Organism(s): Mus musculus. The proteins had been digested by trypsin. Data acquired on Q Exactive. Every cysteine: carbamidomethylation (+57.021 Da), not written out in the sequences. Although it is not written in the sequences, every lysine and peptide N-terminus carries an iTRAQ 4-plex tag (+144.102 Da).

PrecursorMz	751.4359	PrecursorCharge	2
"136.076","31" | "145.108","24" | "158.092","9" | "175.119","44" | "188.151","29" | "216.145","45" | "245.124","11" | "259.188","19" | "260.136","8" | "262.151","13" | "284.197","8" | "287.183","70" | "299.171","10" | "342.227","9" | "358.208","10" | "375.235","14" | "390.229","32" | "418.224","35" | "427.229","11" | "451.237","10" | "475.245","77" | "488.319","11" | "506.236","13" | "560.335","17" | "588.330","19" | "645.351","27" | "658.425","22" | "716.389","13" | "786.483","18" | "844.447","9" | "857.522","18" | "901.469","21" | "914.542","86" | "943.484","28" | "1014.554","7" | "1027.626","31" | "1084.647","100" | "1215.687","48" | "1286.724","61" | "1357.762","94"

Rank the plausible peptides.
  AAMGLGAQGLILSR	99%

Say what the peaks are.
y1+ 175.119 | y2+ 262.151 | y3+ 375.235 | y4+ 488.319 | y6+ 658.425 | y7+ 786.483 | y8+ 857.522 | y9+ 914.542 | y10+ 1027.626 | y11+ 1084.647 | y12+ 1215.687 | y13+ 1286.724 | b1+ 216.145 | b2+ 287.183 | b3+ 418.224 | b4+ 475.245 | b5+ 588.330 | b6+ 645.351 | b7+ 716.389 | b8+ 844.447 | b9+ 901.469 | b10+ 1014.554 | y1-NH3+ 158.092 | y2-NH3+ 245.124 | y3-NH3+ 358.208 | a1+ 188.151 | a2+ 259.188 | a3+ 390.229 | a5+ 560.335 | GLI internal 284.197 | QGL internal 299.171 | cleaved tag 145.108

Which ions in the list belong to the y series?
y1, y2, y3, y4, y6, y7, y8, y9, y10, y11, y12 and y13.

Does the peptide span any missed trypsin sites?
No site was missed.

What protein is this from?
2-hydroxyacyl-CoA lyase 2 (Ilvbl, Q8BU33), residues 578 to 591.